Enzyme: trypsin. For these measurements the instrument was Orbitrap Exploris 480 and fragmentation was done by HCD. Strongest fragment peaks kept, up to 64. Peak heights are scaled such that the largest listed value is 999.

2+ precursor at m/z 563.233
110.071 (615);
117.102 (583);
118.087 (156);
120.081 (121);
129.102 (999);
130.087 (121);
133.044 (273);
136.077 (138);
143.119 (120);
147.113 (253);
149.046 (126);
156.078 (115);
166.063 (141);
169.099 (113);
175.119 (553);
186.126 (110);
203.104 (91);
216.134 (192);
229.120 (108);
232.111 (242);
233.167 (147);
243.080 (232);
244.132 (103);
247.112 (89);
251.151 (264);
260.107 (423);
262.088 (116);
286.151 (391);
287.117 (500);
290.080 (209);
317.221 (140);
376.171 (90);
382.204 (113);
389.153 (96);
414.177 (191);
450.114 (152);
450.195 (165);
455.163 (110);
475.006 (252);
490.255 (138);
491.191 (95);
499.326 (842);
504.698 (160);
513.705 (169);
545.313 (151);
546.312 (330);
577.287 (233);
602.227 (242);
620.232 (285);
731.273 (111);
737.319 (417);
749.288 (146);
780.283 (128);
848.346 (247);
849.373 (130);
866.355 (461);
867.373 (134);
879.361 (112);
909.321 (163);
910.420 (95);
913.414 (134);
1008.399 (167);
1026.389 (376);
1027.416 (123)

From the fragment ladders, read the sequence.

Precursor (2+) at m/z 563.233: neutral mass 1124.451 Da.

From a start of water plus a proton (19.018), the y ions read from the C-terminal end:
y1 118.087: +99.069 = V
y? 490.255: +372.168 = maybe W + W
y? 577.287: +87.032 = S
y? 737.319: +160.032 = C(+57.02)
y? 866.355: +129.036 = E
y? 1026.389: +160.034 = C(+57.02)
Taking the last y ion from MH+ leaves 99.07 = V

b ladder, read from the N-terminal end, beginning with a proton (1.007):
b2 260.107: +259.100 = a gap that could be C(+57.02) + V, or M + Q
b3 389.153: +129.046 = E
b? 1008.399: +619.246 = a gap, left open
Remainder from the last b ion to MH+ minus water: 99.05 = V

Combined: VC[Carbamidomethyl]EC[Carbamidomethyl]S[gap 372.168]V. These steps give only the mass of each gap.

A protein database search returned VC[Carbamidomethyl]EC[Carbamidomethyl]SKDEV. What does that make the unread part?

372.168 Da is KDE, whose residues add up to 372.164.
The peptide's calculated mass is 1124.448 Da.

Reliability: very strong, 99%
What each peak is: 866.355: y(7); 260.107: b(2); 737.319: y(6); 1026.389: y(8); 133.044: immonium C(cam); 848.346: y(7)-H2O; 232.111: a(2); 577.287: y(5); 513.705: y(8)(2+); 1008.399: b(8); 504.698: b(8)(2+); 118.087: y(1); 450.114: C[Carbamidomethyl]EC[Carbamidomethyl] internal; 490.255: y(4); 229.120: y(2)-H2O; 389.153: b(3); 376.171: C[Carbamidomethyl]SK internal